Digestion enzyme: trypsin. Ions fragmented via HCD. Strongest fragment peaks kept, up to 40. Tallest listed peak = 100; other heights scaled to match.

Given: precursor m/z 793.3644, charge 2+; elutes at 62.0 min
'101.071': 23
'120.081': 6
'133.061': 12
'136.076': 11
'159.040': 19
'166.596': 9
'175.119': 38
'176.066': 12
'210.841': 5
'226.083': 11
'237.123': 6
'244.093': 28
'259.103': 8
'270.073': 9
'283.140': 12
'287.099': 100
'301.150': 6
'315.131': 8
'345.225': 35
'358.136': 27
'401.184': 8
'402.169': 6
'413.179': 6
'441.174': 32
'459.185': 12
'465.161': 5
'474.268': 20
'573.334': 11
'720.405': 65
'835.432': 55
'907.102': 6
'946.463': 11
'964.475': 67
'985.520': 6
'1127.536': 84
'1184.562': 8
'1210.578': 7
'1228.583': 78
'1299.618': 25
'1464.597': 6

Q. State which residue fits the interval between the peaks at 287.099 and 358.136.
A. Gap 71.037: alanine (A), residue mass 71.037.

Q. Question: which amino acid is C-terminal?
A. Residue: arginine (R).

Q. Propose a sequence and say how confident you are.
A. (carb)-DQATYEDFVEGLR - near certain

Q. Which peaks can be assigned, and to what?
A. 101.071 imm(Q); 120.081 imm(F); 136.076 imm(Y); 159.040 b1; 175.119 y1; 259.103 a2; 270.073 b2-NH3; 283.140 int QAT-H2O; 287.099 b2; 301.150 int QAT; 345.225 y3; 358.136 b3; 441.174 b4-H2O; 459.185 b4; 474.268 y4; 573.334 y5; 720.405 y6; 835.432 y7; 946.463 y8-H2O; 964.475 y8; 1127.536 y9; 1210.578 y10-H2O; 1228.583 y10; 1299.618 y11

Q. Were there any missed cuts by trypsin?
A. No site was missed.

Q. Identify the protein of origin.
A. Myosin light chain 1/3, skeletal muscle isoform (MYL1, P05976), residues 125 to 137.